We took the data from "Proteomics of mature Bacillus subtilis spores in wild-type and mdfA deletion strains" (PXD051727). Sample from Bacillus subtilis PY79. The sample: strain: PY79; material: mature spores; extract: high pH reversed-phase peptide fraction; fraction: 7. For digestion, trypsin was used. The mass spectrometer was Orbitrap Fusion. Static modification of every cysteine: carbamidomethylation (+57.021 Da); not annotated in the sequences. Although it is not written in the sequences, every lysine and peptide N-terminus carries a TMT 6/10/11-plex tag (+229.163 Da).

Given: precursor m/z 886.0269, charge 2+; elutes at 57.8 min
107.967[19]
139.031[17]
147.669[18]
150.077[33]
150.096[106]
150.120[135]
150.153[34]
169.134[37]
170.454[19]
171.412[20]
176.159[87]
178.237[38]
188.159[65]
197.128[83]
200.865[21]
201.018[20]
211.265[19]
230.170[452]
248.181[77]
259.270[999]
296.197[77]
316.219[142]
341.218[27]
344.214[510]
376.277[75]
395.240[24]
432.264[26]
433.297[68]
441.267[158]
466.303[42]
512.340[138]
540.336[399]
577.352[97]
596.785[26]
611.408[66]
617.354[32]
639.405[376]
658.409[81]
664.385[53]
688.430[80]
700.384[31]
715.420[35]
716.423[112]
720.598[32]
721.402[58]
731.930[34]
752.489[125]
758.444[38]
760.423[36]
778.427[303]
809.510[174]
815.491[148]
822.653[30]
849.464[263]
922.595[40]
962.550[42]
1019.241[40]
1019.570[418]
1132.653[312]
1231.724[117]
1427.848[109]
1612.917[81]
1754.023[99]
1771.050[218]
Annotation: y1 at 376.277; y2 at 433.297; y4 at 577.352; y5 at 664.385; y6 at 721.402; y7 at 778.427; y8 at 849.464; y9 at 962.550; y10 at 1019.570; y11 at 1132.653; y12 at 1231.724; y14 at 1427.848; b1 at 344.214; b2 at 441.267; b3 at 540.336; b4 at 639.405; b5 at 752.489; b6 at 809.510; b7 at 922.595; y7-H2O at 760.423; a1 at 316.219; a3 at 512.340; a4 at 611.408; parent at 1771.050; int. PV-CO at 169.134; int. PV at 197.128; int. PVV at 296.197; int. PVVIG at 466.303; tag ion at 230.170
Proposed peptide: NPVVIGIAGGSGSGK, confident, 99%
Molecular formula: C72[13C]8H137N19[15N]2O23
Monoisotopic mass: 1770.0405 Da
Precursor mass error: -0.7 ppm
Intensity explained: 65%
Backbone bonds with an ion: 13 of 14
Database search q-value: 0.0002
Protein match: Uridine kinase (udk, O32033)
Location: 4-18
Residues the ladder does not order: G12-S13